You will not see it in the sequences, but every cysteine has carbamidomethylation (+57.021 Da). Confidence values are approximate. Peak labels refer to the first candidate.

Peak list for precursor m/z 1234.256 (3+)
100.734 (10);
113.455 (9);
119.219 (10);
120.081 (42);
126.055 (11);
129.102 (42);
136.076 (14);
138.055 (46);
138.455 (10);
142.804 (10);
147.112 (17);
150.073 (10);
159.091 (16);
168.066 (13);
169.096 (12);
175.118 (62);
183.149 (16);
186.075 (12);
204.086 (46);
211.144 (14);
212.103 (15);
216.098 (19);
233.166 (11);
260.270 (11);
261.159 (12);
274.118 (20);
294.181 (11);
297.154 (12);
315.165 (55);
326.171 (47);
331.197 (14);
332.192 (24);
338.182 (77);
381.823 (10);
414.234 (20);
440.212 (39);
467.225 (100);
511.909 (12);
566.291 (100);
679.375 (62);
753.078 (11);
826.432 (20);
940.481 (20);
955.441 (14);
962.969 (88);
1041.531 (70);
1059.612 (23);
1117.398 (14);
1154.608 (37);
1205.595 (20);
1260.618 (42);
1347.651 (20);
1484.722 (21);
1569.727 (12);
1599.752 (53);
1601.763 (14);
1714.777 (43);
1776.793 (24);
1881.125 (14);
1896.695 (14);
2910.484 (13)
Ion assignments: 120.081 [immonium F], 136.076 [immonium Y], 159.091 [immonium W], 175.118 [y1], 183.149 [internal PL-CO], 211.144 [internal PL], 212.103 [internal NP], 216.098 [internal TN], 233.166 [internal FI-CO], 261.159 [internal FI], 274.118 [internal SW], 297.154 [b3-H2O], 315.165 [b3], 326.171 [internal PLD], 338.182 [y2], 414.234 [b4], 440.212 [internal NPLD], 467.225 [y3], 566.291 [y4], 679.375 [y5], 826.432 [y6], 940.481 [y7], 962.969 [y17 2+], 1041.531 [y8], 1154.608 [y9], 1260.618 [b11], 1347.651 [b12], 1484.722 [y13], 1599.752 [y14], 1714.777 [y15], 1776.793 [b15]
ID: VTNVTKENCTISWENPLDN(+0.98)GGSEITNFIVEYR 99%
Mods: deamidation on N19; Formula: C160H246N42O57S; Matched intensity: 71%; Bonds covered: 17 of 31; From protein: Titin (TTN, Q8WZ42); Location: 18937-18968; Observed mass: 3699.746 Da; Stretches of unproven order: V1-N3, T5-I11, W13-N15, P16-L17, G20-E23

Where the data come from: Biological source: Homo sapiens. Experimental condition: method: strong cation exchange fractionation; extract: strong cation exchange peptide fraction; fraction: SCX fraction 5. The digest was prepared with trypsin. The fragmentation method was HCD.